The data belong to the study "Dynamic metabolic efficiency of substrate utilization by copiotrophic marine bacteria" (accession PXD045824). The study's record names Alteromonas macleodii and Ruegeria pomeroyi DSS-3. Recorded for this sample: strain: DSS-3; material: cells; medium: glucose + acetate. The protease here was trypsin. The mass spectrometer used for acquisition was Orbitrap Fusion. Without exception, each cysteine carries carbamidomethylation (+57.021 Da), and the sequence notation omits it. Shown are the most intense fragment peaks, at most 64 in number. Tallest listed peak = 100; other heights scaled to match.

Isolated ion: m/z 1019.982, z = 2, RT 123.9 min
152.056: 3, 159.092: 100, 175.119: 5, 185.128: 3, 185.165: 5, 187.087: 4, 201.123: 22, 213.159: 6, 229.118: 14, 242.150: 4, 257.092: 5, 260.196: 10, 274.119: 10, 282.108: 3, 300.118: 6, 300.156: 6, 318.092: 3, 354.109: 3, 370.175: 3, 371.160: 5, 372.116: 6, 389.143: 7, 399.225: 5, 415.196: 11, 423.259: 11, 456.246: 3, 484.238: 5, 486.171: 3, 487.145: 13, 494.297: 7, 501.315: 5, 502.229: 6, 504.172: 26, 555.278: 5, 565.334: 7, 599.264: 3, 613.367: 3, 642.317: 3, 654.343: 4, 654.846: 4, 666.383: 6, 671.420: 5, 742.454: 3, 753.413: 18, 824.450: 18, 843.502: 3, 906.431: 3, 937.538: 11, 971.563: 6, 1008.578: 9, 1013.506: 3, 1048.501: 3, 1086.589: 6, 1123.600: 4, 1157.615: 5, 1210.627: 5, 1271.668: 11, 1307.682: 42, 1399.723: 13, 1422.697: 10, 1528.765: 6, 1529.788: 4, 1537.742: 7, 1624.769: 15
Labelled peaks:
y2 +LK 260.196
y3 +Y 423.259
y4 +A 494.297
y5 +A 565.334
y6 +T 666.383
y7 +S 753.413
y8 +A 824.450
y9 +L 937.538
y10 +A 1008.578
y11 +D 1123.600
y12 +S 1210.627
y13 +P 1307.682
y13^2+ 654.343
y14 +D 1422.697
y15 +D 1537.742
y16 +S 1624.769
b2 +DI 229.118
b3 +W 415.196
b4 +S 502.229
a2 201.123
int. AL 185.128
int. WS 274.119
int. DPS-18 282.108
int. DPS 300.118
int. DAL 300.156
int. SDD 318.092
int. WSD 389.143
int. PSDAL 484.238
int. WSDD 504.172
int. PSDALA 555.278
immonium W 159.092
y13^2+ isotope 654.846
What it could be:
#1 DIWSDDPSDALASTAAYLK: 99%
PTMs: none
Formula: C90H135N21O33
Calculated monoisotopic mass: 2037.9531 Da
Explained intensity: 73%
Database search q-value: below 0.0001
Organism: Ruegeria pomeroyi
Measured neutral mass: 2037.949 Da
Order taken from the database: D1-I2, L18-K19